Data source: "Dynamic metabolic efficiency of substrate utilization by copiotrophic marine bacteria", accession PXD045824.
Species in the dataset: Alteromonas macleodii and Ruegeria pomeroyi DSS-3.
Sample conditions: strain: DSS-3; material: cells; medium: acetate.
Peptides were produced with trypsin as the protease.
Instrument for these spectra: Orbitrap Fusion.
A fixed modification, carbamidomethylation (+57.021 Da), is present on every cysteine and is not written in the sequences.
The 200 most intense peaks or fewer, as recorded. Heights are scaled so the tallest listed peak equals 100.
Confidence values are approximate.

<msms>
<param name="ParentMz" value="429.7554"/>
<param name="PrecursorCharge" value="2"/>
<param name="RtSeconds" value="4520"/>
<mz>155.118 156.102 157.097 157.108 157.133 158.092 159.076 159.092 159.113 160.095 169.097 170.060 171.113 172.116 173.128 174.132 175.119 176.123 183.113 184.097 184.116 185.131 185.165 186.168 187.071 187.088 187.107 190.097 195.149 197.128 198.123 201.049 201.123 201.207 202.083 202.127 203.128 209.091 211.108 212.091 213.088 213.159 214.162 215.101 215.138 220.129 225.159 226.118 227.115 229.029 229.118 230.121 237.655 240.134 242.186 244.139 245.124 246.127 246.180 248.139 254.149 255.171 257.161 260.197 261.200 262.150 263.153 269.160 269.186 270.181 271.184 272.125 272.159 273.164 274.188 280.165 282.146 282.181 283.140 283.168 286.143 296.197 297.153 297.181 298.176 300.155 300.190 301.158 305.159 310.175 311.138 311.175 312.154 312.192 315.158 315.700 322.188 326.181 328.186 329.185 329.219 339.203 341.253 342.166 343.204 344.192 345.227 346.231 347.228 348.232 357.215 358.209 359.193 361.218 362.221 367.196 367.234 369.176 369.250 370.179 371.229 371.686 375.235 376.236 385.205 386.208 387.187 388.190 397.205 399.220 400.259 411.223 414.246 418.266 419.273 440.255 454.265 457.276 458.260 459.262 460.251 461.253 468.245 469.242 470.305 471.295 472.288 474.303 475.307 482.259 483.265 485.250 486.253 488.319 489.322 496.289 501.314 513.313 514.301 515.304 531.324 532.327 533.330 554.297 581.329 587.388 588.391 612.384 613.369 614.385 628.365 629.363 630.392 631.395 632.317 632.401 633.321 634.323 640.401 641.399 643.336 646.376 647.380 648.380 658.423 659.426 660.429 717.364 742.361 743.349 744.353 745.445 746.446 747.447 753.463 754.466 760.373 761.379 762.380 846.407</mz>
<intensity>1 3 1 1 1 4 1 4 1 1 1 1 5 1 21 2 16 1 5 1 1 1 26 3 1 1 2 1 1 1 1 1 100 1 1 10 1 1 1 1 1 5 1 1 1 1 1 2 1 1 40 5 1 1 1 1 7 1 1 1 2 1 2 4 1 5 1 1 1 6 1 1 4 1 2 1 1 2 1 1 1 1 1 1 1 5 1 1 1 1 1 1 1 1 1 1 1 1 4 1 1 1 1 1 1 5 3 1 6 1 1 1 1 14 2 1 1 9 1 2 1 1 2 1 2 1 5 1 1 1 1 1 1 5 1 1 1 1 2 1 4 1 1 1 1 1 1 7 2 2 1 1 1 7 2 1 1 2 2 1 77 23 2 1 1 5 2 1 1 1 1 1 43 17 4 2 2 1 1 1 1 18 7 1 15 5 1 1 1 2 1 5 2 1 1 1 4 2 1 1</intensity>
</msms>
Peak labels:
| m/z | ion |
|---|---|
| 175.119 | y1 |
| 262.150 | y2 |
| 361.218 | y3 |
| 474.303 | y4 |
| 237.655 | y4 2+ |
| 531.324 | y5 |
| 630.392 | y6 |
| 315.700 | y6 2+ |
| 229.118 | b2 |
| 328.186 | b3 |
| 385.205 | b4 |
| 157.108 | y1-H2O |
| 158.092 | y1-NH3 |
| 244.139 | y2-H2O |
| 245.124 | y2-NH3 |
| 344.192 | y3-NH3 |
| 457.276 | y4-NH3 |
| 513.313 | y5-H2O |
| 514.301 | y5-NH3 |
| 257.161 | y5-H2O 2+ |
| 612.384 | y6-H2O |
| 613.369 | y6-NH3 |
| 211.108 | b2-H2O |
| 310.175 | b3-H2O |
| 367.196 | b4-H2O |
| 201.123 | a2 |
| 300.190 | a3 |
| 357.215 | a4 |
| 157.097 | internal VG |
| 159.113 | internal VS-CO |
| 169.097 | internal VS-H2O |
| 171.113 | internal GI |
| 187.107 | internal VS |
| 270.181 | internal LVG |
| 369.250 | internal VGIV |
| 172.116 | internal GI iso1 |
| 176.123 | y1 iso1 |
| 202.127 | a2 iso1 |
| 203.128 | a2 iso2 |
| 230.121 | b2 iso1 |
| 246.127 | y2-NH3 iso1 |
| 263.153 | y2 iso1 |
| 271.184 | internal LVG iso1 |
| 311.175 | b3-H2O iso1 |
| 362.221 | y3 iso1 |
| 386.208 | b4 iso1 |
| 475.307 | y4 iso1 |
| 515.304 | y5-NH3 iso1 |
| 532.327 | y5 iso1 |
| 533.330 | y5 iso2 |
| 631.395 | y6 iso1 |
| 632.401 | y6 iso2 |
Peptide call: DLVGIVSR
Posterior probability: 0.99
Competing matches: none close
Modified residues: none | Calculated monoisotopic mass: 857.4971 Da | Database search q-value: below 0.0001 | From protein: Efflux transporter, RND family, MFP subunit (SPO1497, Q5LTB7) | Measured neutral mass: 857.496 Da | Residues whose order the peaks leave open: D1-L2
Further peaks fit a co-eluting peptide: LVDIASIK [z=2] - b2 213.159, y2 260.197, y3 347.228, y4 418.266, y6 646.376, y7 745.445